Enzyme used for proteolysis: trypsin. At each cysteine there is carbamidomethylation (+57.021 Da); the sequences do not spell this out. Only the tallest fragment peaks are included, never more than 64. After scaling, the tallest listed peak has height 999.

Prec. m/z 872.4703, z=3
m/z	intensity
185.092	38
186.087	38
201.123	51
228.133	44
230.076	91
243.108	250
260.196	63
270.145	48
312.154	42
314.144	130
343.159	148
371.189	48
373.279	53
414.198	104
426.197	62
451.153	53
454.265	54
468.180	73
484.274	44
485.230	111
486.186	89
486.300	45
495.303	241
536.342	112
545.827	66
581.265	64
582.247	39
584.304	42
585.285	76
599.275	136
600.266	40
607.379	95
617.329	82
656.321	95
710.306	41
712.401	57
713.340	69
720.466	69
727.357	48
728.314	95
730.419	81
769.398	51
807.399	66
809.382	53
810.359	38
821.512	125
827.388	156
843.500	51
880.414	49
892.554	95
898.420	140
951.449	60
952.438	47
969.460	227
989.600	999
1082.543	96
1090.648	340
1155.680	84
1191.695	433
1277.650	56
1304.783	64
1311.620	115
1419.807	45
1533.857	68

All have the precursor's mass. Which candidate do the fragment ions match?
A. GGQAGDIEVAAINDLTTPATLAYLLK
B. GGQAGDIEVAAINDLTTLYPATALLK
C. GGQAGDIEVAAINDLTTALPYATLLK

Option A, GGQAGDIEVAAINDLTTPATLAYLLK. The b and y ion matches total 24 for A, 20 for B and 20 for C.

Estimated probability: 0.99
Explained peaks: y9 (989.600), y11 (1191.695), y10 (1090.648), b3 (243.108), y9^2 (495.303), b11 (969.460), b9 (827.388), internal IND (343.159), b10 (898.420), b7 (599.275), b4 (314.144), y7 (821.512), b14 (1311.620), y4 (536.342), internal AIND (414.198), b12 (1082.543), b8 (728.314), y5 (607.379), y8 (892.554), internal ND (230.076), internal PATLAY (617.329), b6-H2O (468.180), y6 (720.466), y14 (1533.857), y10^2 (545.827), b7-H2O (581.265), y12 (1304.783), y2 (260.196), b11-H2O (951.449), internal PATLA (454.265), y3 (373.279), b9-H2O (809.382), b10-H2O (880.414), internal TPA (270.145), internal EVAA (371.189), b11-NH3 (952.438), y13 (1419.807), y9-H2O^2 (486.300), internal IN (228.133), b8-H2O (710.306), b7-NH3 (582.247), internal GQ (186.087), b9-NH3 (810.359)